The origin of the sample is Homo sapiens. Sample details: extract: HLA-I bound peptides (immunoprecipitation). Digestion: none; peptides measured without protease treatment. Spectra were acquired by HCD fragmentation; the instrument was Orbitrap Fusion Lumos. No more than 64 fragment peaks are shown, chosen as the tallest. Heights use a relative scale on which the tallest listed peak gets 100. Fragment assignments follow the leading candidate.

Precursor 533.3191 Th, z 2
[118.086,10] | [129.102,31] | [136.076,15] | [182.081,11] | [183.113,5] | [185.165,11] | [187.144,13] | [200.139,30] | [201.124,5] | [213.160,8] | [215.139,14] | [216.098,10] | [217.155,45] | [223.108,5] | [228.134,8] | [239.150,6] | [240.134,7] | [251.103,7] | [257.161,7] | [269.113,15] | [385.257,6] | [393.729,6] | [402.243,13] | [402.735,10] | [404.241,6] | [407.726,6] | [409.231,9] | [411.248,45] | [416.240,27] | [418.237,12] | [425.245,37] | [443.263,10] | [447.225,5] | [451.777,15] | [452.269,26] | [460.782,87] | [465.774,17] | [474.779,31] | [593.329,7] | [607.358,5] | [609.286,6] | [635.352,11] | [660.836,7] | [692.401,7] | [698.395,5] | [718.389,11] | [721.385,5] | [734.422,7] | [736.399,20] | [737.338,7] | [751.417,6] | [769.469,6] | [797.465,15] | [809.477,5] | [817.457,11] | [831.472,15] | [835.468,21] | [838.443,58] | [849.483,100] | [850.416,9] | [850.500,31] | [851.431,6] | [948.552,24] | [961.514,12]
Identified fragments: 849.483 = b7; 217.155 = y2; 425.245 = b7²⁺; 474.779 = b8²⁺; 416.240 = b7-H2O²⁺; 948.552 = b8; 736.399 = b6; 465.774 = b8-H2O²⁺; 831.472 = b7-H2O; 136.076 = immonium Y; 718.389 = b6-H2O; 635.352 = b5; 118.086 = y1; 228.134 = b4-NH3²⁺; 240.134 = b2-NH3; 257.161 = b2; 239.150 = b2-H2O; 385.257 = b3; 809.477 = y7; 607.358 = a5
Interpretation: KQKSYTLVV 0.99
Elemental formula: C49H84N12O14
Theoretical neutral mass: 1064.6230 Da
Precursor error: +0.6 ppm
Bond coverage: 6 of 8
Source protein: Band 4.1-like protein 2 (EPB41L2, O43491)
Residues: 84-92
Taxon: Homo sapiens
Order not fixed by the main ion series: K1-Q2, S4-Y5